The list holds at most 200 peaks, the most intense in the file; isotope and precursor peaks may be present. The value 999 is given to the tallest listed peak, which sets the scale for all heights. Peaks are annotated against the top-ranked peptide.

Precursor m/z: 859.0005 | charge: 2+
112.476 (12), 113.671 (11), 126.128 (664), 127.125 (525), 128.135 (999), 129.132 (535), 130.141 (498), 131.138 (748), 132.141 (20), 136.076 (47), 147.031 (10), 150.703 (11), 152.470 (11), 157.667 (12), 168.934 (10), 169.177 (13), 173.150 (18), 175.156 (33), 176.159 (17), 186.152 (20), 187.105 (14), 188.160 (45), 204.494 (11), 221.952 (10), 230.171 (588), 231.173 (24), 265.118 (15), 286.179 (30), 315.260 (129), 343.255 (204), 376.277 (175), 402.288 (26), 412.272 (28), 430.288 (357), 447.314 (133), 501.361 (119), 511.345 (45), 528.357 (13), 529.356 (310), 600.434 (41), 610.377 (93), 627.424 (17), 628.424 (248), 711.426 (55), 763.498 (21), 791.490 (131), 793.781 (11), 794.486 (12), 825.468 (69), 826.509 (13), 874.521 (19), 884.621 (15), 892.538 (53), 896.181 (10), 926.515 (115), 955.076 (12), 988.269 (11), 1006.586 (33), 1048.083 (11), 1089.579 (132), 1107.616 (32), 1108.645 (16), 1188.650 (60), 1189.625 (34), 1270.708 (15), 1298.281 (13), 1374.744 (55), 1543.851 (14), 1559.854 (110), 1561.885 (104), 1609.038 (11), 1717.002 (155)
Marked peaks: 126.128 (reporter ion), 127.125 (reporter ion), 128.135 (reporter ion), 129.132 (reporter ion), 130.141 (reporter ion), 131.138 (reporter ion), 132.141 (reporter ion iso1), 136.076 (imm. Y), 230.171 (intact tag), 231.173 (intact tag iso1), 265.118 (int YT), 286.179 (int SVV), 315.260 (a1), 343.255 (b1), 376.277 (y1), 402.288 (a2), 430.288 (b2), 447.314 (y2), 501.361 (a3), 511.345 (b3-H2O), 529.356 (b3), 600.434 (a4), 610.377 (y3), 628.424 (b4), 711.426 (y4), 763.498 (a5), 791.490 (b5), 825.468 (y5), 874.521 (b6-H2O), 892.538 (b6), 926.515 (y6), 1006.586 (b7), 1089.579 (y7), 1188.650 (y8), 1374.744 (y10), 1717.002 (parent)
Top candidate: [+229.1629]-LSVVYTNTYAK[+229.1629]
Reliability: 0.99
Other candidates: none close
Modified residues: a TMT 6/10/11-plex tag on the N-terminus and a TMT 6/10/11-plex tag on K11
Calculated monoisotopic mass: 1715.9864 Da
Share of listed intensity explained: 91%
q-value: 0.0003
Neutral mass: 1715.986 Da

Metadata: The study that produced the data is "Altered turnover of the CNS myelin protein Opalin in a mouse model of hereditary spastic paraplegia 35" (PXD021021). Sample origin: Mus musculus. Conditions of this sample: material: brain myelin; mixed conditions: wild type and FA2H knockout at 6, 13 and 17 months. Protein digestion was performed with trypsin. Instrument of acquisition: LTQ Orbitrap Velos. Fragment m/z values are singly charged equivalents where a charge could be assigned, and as recorded otherwise.